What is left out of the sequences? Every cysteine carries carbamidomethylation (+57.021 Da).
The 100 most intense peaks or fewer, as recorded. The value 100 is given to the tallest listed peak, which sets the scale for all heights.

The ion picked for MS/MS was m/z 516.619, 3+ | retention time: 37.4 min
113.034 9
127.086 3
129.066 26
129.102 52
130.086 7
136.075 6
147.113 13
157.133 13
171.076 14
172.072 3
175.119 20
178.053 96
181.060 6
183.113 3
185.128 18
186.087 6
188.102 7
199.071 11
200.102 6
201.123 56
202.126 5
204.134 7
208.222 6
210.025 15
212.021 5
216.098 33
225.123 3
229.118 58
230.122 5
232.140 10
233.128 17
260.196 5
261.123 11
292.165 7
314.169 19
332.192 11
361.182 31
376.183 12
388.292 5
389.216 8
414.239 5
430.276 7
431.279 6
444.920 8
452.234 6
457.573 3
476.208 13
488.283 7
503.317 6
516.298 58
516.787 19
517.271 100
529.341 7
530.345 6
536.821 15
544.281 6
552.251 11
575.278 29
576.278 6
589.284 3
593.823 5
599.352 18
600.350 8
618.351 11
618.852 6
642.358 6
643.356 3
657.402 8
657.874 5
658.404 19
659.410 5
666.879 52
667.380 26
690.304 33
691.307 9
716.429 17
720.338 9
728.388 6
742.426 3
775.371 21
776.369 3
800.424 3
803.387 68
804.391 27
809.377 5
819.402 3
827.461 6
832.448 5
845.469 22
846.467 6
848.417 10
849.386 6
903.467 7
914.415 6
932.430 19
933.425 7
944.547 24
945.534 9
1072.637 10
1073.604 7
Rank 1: TNPYKVEGGVDKIK (confident)
Molecular formula: C69H114N18O22
Calculated monoisotopic mass: 1546.8355 Da
Bond coverage: 10 of 13
From protein: Pyrophosphate--fructose 6-phosphate 1-phosphotransferase (pfp, Q9AGC0)
Location: 73-86
Measured neutral mass: 1546.835 Da
Fragment assignments:
  129.102 y1-H2O
  130.086 y1-NH3
  136.075 imm(Y)
  147.113 y1
  188.102 a2
  199.071 b2-NH3
  216.098 b2
  260.196 y2
  388.292 y3
  389.216 internal-PYK
  444.920 y12³⁺
  476.208 b4
  488.283 internal-PYKV
  503.317 y4
  536.821 y10²⁺
  618.351 y11²⁺
  618.852 y11²⁺+i
  657.874 y12-H2O²⁺
  666.879 y12²⁺
  667.380 y12²⁺+i
  716.429 y7
  827.461 y8-H2O
  845.469 y8
  846.467 y8+i
  944.547 y9
  1072.637 y10
Looks chimeric with: VELDVDGER (2+), giving y1 175.119, b2 229.118, y3 361.182, y5 575.278, y6 690.304, y7 803.387, y8 932.430

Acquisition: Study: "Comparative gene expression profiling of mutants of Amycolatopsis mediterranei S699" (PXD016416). In terms of species, the sample is from Amycolatopsis mediterranei S699. Conditions of this sample: material: cells. Proteins were proteolysed with trypsin. Measured on Q Exactive.